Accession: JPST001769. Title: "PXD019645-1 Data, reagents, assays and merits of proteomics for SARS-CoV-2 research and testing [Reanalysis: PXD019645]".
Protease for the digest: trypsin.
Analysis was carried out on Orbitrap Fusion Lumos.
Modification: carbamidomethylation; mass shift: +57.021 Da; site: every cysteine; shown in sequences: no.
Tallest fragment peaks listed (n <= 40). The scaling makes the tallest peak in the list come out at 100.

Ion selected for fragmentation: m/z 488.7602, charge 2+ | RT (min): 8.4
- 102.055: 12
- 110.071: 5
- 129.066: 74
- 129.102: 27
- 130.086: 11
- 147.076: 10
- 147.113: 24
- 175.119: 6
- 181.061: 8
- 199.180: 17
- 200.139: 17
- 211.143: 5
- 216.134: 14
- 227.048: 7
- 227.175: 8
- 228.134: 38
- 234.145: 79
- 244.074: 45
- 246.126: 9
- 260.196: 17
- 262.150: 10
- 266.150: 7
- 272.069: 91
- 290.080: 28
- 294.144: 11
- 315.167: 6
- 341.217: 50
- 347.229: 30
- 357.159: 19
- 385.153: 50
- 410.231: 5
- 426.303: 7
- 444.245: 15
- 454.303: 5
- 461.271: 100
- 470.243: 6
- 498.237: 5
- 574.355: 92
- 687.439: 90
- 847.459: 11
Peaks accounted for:
147.11,y1
234.15,y2
347.23,y3
461.27,y4
574.36,y5
687.44,y6
290.08,b2
129.10,y1-18
130.09,y1-17
216.13,y2-18
444.25,y4-17
272.07,b2-18
385.15,b3-18
498.24,b4-18
102.06,a1
199.18,int. LI-28
200.14,int. IN-28
227.18,int. LI
228.13,int. IN
315.17,int. NIS
341.22,int. LIN
454.30,int. LINI
Proposed sequence: ECLINISK
Confidence: secure
Modifications: only the fixed ones
Monoisotopic mass: 975.5059 Da
Bond coverage: 6 of 7
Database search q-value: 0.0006
Measured neutral mass: 975.506 Da